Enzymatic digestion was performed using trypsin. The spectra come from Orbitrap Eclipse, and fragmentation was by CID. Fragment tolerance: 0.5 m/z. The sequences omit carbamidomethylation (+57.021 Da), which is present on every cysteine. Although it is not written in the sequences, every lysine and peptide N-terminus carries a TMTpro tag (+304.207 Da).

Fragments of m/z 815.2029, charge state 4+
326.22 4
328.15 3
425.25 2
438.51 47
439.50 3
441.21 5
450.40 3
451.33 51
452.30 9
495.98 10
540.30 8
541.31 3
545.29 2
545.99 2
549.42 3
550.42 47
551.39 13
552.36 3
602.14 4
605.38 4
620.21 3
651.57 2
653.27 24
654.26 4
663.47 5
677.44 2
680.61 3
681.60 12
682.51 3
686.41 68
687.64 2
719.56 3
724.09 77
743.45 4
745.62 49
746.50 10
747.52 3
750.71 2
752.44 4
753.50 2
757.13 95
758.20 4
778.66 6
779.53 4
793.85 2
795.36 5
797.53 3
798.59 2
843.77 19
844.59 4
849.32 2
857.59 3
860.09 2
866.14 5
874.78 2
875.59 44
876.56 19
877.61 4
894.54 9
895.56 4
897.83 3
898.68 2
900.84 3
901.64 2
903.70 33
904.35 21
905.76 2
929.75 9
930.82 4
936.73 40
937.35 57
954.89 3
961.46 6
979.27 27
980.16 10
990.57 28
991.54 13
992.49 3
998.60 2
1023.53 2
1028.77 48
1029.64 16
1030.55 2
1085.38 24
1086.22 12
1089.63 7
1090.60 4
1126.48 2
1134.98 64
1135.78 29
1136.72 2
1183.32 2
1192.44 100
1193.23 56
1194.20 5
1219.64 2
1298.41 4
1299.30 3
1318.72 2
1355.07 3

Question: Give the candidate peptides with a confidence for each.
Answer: DYIDHVSQVQPVDGVVLVDPDLVK [99%]

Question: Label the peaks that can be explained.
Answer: y1 = 451.33 | y2 = 550.42 | y3 = 663.47 | y5 = 875.59 | y5^2 = 438.51 | y6 = 990.57 | y6^2 = 495.98 | y7 = 1089.63 | y16^2 = 998.60 | b9^2 = 681.60 | b10^2 = 745.62 | b12^2 = 843.77 | b14^2 = 929.75 | b15^2 = 979.27 | b16^2 = 1028.77 | b17^2 = 1085.38 | b18^2 = 1134.98 | b19^2 = 1192.44 | y5-18 = 857.59 | y1 iso1 = 452.30 | y2 iso1 = 551.39 | y5 iso1 = 876.56 | y6 iso1 = 991.54 | y7 iso1 = 1090.60

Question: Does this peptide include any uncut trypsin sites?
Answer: The peptide contains none.